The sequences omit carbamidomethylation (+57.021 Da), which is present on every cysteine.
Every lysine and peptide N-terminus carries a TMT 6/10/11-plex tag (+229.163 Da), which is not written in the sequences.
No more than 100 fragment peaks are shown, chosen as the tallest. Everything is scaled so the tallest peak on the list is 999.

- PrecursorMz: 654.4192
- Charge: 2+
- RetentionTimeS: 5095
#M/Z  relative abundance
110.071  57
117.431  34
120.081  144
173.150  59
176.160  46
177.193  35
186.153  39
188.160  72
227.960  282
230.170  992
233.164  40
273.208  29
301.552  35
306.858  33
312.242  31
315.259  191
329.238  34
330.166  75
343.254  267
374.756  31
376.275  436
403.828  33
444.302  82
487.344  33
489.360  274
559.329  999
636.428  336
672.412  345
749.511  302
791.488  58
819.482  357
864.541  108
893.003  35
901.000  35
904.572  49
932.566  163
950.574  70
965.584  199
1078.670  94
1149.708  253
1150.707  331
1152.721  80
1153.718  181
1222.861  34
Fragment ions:
559.329  b_3
230.170  whole tag
376.275  y_1
819.482  b_5
672.412  b_4
636.428  y_3
749.511  y_4
489.360  y_2
343.254  b_1
965.584  y_6
315.259  a_1
932.566  b_6
120.081  imm F
864.541  y_5
444.302  b_2
330.166  internal TDI
791.488  a_5
904.572  a_6
Proposed sequence: LTDIFLK - almost certain, 99%
Modified residues: only the fixed ones
Calculated monoisotopic mass: 1306.8266 Da
Error: -2.1 ppm
Share of listed intensity explained: 73%
Bond coverage: 6 of 6
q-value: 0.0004
Source protein: LD07294p (Tap42, Q9VJZ5)
Protein positions: 14-20
Measured neutral mass: 1306.824 Da
Residues whose order the peaks leave open: none

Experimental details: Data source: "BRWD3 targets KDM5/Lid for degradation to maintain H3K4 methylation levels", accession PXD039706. Organism of origin: Drosophila melanogaster. Sample conditions: material: embryos; time: 18-24 h after egg laying; extract: anti-HA immunoprecipitation; mixed conditions: BRWD3-HA IP and Oregon-R control IP, 3 replicates each. Digestion of the proteins employed trypsin. The measurements used Orbitrap Fusion as the mass spectrometer and HCD for fragmentation.